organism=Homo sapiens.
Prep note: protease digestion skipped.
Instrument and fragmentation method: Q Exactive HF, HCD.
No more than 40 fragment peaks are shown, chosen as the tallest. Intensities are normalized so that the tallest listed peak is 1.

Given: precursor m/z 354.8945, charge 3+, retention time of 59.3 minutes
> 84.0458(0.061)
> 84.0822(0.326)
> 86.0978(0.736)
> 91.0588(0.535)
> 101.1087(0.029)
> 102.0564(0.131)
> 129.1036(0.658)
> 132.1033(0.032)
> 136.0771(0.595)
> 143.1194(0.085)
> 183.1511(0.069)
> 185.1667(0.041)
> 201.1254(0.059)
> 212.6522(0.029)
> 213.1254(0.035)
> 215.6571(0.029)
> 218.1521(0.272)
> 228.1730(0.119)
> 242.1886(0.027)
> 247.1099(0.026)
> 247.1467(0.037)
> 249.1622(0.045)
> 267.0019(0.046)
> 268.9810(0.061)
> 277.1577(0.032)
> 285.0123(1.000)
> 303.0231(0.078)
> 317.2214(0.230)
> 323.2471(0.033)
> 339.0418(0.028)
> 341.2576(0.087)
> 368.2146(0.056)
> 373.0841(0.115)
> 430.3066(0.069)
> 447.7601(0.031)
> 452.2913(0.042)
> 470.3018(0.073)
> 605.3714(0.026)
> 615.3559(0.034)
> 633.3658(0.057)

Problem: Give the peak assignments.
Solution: 218.1521: y(2), 317.2214: y(3), 430.3066: y(4), 215.6571: y(4)²⁺, 242.1886: b(2), 341.2576: b(3), 470.3018: b(4), 633.3658: b(5), 201.1254: y(2)-NH3, 323.2471: b(3)-H2O, 452.2913: b(4)-H2O, 615.3559: b(5)-H2O, 101.1087: a(1), 605.3714: a(5), 84.0458: E-H2O immonium, 84.0822: K-NH3 immonium, 86.0978: L/I immonium, 102.0564: E immonium, 136.0771: Y immonium

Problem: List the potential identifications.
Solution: KLVEYIVKA 99%

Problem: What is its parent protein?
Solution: PWWP domain-containing DNA repair factor 3A (PWWP3A, Q2TAK8), residues 574 to 582.